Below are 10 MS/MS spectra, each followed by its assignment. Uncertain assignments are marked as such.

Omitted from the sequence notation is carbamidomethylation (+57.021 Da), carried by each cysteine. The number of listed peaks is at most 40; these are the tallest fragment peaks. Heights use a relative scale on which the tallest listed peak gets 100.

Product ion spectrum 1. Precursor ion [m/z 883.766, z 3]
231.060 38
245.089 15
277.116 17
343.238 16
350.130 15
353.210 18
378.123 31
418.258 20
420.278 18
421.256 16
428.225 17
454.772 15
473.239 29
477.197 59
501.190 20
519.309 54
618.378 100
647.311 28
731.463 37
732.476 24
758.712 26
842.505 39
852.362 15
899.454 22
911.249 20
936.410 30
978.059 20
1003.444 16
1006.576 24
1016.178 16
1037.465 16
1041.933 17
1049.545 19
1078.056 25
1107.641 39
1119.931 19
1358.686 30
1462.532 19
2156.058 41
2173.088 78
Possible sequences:
1. N(deam)DFVPVFESSSNSMTFQIVTGLTK (probable, 85%)
Monoisotopic mass: 2648.2680 Da
Explained intensity: 61%
Backbone bonds with an ion: 9 of 23
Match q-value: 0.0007
Organism: Mus musculus
Measured neutral mass: 2648.276 Da
Order not fixed by the main ion series: N1-D2, P5-M14, F16-Q17, G21-K24
Explained peaks: 418.258 is y4; 519.309 is y5; 618.378 is y6; 731.463 is y7; 1006.576 is y9; 1107.641 is y10; 2173.088 is y20; 231.060 is b2; 378.123 is b3; 477.197 is b4; 343.238 is y3-18; 842.505 is y8-17; 421.256 is y8-18^2+; 2156.058 is y20-17; 1078.056 is y20-18^2+; 350.130 is a3; 277.116 is int FE; 473.239 is int PVFE

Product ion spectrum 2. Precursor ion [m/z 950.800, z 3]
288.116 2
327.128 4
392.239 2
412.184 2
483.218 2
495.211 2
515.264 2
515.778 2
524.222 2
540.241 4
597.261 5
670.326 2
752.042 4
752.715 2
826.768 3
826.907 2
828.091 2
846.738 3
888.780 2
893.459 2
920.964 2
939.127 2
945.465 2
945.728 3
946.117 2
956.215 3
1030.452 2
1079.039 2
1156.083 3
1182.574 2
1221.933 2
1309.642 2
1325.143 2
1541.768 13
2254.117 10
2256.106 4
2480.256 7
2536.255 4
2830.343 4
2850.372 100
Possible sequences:
1. GEQGPAGPP(ox)GFQGLP(ox)GPSGTTGEVGKPGER (unlikely, 25%)
2. GEQGPAGPP(ox)GFQGLPGPSGTTGEVGKP(ox)GER (unlikely, 10%)
Positional isomers that this scan does not fully resolve.
Measured neutral mass: 2849.378 Da
Explained peaks, taking the likeliest candidate: 515.264 is y10^2+; 1541.768 is y16; 1079.039 is y22^2+; 2254.117 is y23; 1156.083 is y24^2+; 2536.255 is y27; 888.780 is y28^3+; 540.241 is b6; 597.261 is b7; 1309.642 is b14; 1182.574 is y25-18^2+; 2850.372 is precursor; 412.184 is int EQGP

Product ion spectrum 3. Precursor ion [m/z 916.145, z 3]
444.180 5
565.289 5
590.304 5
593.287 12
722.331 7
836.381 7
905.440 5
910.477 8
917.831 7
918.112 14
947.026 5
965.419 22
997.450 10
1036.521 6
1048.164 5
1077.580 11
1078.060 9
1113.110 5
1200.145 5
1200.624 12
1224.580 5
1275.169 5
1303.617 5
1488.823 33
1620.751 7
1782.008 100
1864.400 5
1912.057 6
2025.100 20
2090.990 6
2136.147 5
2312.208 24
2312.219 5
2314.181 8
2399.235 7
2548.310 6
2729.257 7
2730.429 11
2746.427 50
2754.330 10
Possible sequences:
1. SLFSSAENEPPVPLVGN(deam)WRPPQPVK (possible, 55%)
2. SLFSSAENEPPVPLVGNWRPPQ(deam)PVK (unlikely, 15%)
Positional isomers that this scan does not fully resolve.
Measured neutral mass: 2745.413 Da
Explained peaks, taking the likeliest candidate: 1488.823 is y13; 1782.008 is y16; 2025.100 is y18; 1077.580 is y19^2+; 1113.110 is y20^2+; 2312.208 is y21; 2399.235 is y22; 1200.145 is y22^2+; 593.287 is b6; 722.331 is b7; 836.381 is b8; 965.419 is b9; 947.026 is y17-18^2+; 2136.147 is y19-18; 910.477 is precursor-17^3+; 2746.427 is precursor

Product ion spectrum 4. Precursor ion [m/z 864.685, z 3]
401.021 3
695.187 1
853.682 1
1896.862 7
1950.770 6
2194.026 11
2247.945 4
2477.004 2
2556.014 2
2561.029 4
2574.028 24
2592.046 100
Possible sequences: no peptide assigned
Measured neutral mass: 2591.033 Da

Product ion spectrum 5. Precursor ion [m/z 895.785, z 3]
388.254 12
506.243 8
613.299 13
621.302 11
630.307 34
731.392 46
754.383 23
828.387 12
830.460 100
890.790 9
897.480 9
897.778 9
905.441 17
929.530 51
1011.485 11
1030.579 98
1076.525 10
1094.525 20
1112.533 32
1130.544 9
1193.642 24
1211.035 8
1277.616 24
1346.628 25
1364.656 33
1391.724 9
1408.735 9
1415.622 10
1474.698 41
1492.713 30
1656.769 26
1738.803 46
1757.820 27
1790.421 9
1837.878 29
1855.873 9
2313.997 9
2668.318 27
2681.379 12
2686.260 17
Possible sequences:
1. Q(deam)IHNFISTSTFSQYTVVDDIAVAK (possible, 45%)
2. QIHN(deam)FISTSTFSQYTVVDDIAVAK (possible, 40%)
Positional isomers that this scan does not fully resolve.
Organism: Mus musculus
Measured neutral mass: 2684.333 Da
Explained peaks, taking the likeliest candidate: 388.254 is y4; 731.392 is y7; 830.460 is y8; 929.530 is y9; 1030.579 is y10; 1193.642 is y11; 1408.735 is y13; 754.383 is b6; 1130.544 is b10; 1277.616 is b11; 1364.656 is b12; 1492.713 is b13; 828.387 is b14^2+; 1855.873 is b16; 1011.485 is b9-18; 506.243 is b9-18^2+; 1112.533 is b10-18; 630.307 is b11-18^2+; 1346.628 is b12-18; 1474.698 is b13-18; 1738.803 is b15-18; 1837.878 is b16-18

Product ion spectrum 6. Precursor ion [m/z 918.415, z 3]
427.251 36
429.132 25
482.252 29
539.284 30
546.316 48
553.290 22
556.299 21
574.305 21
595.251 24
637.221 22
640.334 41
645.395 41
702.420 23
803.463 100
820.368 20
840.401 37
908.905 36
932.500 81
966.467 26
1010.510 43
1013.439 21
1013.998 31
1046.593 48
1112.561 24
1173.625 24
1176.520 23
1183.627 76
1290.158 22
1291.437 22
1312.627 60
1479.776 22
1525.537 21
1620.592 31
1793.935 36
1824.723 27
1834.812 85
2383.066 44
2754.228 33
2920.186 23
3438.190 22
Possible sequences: none found
Measured neutral mass: 2752.223 Da

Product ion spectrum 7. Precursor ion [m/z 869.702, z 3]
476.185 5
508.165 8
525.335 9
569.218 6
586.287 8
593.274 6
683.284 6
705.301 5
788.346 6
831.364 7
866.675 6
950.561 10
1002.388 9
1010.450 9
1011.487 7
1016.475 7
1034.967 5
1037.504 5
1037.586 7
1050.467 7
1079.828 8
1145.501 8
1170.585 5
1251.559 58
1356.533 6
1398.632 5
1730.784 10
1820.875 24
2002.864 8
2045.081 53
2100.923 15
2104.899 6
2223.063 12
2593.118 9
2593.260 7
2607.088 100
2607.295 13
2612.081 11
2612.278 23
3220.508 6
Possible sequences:
1. DYNDPCLLDVEPGSCYEVHFR plus a sodium ion in place of a proton (+21.982 Da), site not determined (possible, 40%)
Measured neutral mass: 2606.084 Da
Explained peaks: 1010.450 is y7; 1251.559 is y10; 2002.864 is y16; 1050.467 is y17^2+; 508.165 is b4; 1356.533 is b11; 2607.088 is precursor

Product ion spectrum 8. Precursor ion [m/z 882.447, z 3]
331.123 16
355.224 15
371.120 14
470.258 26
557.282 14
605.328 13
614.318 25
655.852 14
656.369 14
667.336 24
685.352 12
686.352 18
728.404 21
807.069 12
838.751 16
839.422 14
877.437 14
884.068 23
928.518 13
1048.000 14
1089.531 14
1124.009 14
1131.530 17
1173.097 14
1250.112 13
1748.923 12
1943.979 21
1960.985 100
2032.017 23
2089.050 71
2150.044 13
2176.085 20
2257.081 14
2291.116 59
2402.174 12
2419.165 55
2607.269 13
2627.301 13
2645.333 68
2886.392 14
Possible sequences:
1. LLQDSGAPDGTLNIIHGQHDAVNFI (probable, 90%)
Monoisotopic mass: 2644.3245 Da
Explained intensity: 60%
Backbone bonds with an ion: 7 of 24
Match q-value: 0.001
Organism: Mus musculus
Measured neutral mass: 2644.319 Da
Order not fixed by the main ion series: P8-D9, G10-I25
Explained peaks: 1748.923 is y16; 1960.985 is y18; 2032.017 is y19; 2089.050 is y20; 2176.085 is y21; 2291.116 is y22; 2419.165 is y23; 470.258 is b4; 614.318 is b6; 685.352 is b7; 1943.979 is y18-17; 2402.174 is y23-17; 667.336 is b7-18; 2645.333 is precursor; 331.123 is int QDS

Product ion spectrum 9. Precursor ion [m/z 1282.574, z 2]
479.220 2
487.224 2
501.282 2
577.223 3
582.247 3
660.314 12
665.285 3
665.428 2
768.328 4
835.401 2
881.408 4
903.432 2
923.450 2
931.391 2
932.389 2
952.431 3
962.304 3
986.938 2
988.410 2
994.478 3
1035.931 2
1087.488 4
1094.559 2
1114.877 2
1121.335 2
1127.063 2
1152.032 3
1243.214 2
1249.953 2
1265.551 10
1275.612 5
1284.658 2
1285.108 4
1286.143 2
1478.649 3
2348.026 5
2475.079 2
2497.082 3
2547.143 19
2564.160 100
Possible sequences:
1. HAQGGMWYGVDINNENIADNFQA (probable, 90%)
Monoisotopic mass: 2563.1186 Da
Explained intensity: 11%
Backbone bonds with an ion: 8 of 22
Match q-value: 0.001
Organism: Mus musculus
Measured neutral mass: 2563.133 Da
Order not fixed by the main ion series: H1-M6, D11-I17, A18-D19, N20-Q22
Explained peaks: 479.220 is y4; 665.285 is y6; 582.247 is b6; 768.328 is b7; 931.391 is b8; 988.410 is b9; 1087.488 is b10; 2475.079 is b22; 577.223 is y5-17; 932.389 is b8 13C

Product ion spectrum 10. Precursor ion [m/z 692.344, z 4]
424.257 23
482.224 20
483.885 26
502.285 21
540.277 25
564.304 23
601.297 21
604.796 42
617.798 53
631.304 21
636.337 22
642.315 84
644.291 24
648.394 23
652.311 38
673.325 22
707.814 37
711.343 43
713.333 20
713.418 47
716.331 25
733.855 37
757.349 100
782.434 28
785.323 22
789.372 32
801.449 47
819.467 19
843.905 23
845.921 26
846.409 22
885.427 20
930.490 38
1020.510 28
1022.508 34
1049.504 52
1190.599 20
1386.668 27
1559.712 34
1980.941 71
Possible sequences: unassigned
Measured neutral mass: 2765.347 Da

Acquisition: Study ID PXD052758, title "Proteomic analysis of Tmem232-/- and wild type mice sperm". Sample source (organism): Mus musculus. Proteolysis was carried out with trypsin. Instrument = timsTOF Pro. Charge deconvolution was applied to those fragments whose charge was readable.